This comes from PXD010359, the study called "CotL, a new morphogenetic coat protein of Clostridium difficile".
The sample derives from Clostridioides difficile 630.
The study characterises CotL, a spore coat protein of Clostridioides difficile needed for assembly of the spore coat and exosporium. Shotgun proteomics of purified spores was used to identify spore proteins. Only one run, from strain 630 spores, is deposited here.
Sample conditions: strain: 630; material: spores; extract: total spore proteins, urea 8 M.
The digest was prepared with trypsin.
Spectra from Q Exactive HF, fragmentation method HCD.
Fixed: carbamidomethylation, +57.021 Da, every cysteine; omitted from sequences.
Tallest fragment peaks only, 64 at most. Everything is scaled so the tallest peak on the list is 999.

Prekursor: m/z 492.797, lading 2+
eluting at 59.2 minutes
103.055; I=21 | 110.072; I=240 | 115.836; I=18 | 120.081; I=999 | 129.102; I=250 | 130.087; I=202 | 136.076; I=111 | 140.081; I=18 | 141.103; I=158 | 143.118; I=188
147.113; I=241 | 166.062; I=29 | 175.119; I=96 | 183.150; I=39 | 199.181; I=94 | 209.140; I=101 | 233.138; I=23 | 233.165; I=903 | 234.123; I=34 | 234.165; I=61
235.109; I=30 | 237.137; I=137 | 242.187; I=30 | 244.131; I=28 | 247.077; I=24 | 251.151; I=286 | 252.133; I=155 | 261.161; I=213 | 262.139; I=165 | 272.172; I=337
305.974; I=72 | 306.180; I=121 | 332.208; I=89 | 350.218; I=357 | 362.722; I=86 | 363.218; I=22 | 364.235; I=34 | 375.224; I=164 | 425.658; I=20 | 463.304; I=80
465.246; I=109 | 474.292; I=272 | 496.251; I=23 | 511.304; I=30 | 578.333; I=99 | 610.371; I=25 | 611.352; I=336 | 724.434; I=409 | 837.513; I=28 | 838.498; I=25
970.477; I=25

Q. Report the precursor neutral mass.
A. 983.579 Da = 2 × (m/z − 1.00728).

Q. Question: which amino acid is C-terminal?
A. Lysine, K.

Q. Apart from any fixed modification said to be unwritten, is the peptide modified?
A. No, there is none to report.

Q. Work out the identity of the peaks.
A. y1 +K at 147.113; y2 +D at 262.139; y3 +L at 375.224; y4 +V at 474.292; y5 +H at 611.352; y5^2 at 306.180; y6 +I at 724.434; y6^2 at 362.722; y7 +I at 837.513; b2 +FI at 261.161; b4 +IH at 511.304; b5 +V at 610.371; y1-H2O at 129.102; y1-NH3 at 130.087; y2-H2O at 244.131; a2 at 233.165; int IH at 251.151; int IHV at 350.218; int IIH at 364.235; int IIHV at 463.304; int HVLD at 465.246; H immonium at 110.072; F immonium at 120.081

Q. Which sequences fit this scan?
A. FIIHVLDK
ID confidence: high, 99%
Alternatives: none close

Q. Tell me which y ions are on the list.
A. y1, y2, y3, y4, y5, y6 and y7.